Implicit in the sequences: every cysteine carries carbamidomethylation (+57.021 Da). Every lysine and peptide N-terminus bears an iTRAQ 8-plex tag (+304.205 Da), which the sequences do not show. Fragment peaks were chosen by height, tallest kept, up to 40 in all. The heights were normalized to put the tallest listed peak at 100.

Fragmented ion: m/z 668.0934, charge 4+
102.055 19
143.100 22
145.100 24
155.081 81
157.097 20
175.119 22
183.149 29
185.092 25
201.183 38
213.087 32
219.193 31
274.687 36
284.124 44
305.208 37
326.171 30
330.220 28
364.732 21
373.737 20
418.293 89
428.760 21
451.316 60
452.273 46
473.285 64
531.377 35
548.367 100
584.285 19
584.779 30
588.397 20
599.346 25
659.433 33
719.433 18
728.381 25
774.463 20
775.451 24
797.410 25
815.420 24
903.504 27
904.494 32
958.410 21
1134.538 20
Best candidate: LLQDEFPGIPSPLDAAVECHR at M+1
Conf.: speculative, 25%
Not ruled out: LLQ[Deamidated]DEFPGIPSPLDAAVECHR, speculative, 5%
Neutral mass: 2668.344 Da (M+1 peak)
Ion assignments (top candidate):
102.06,E immonium
175.12,y_1
305.21,tag ion
418.29,b_1
531.38,b_2
584.29,y_10 2+
659.43,b_3
774.46,b_4
903.50,b_5

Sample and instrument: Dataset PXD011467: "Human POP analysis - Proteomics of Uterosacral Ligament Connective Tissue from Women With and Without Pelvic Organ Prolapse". Organism(s): Homo sapiens. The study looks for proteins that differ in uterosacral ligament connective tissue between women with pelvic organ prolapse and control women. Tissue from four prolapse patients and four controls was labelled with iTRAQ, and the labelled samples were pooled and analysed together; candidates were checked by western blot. Recorded for this sample: material: uterosacral ligament connective tissue. Digestion of the proteins employed trypsin. Run on Q Exactive.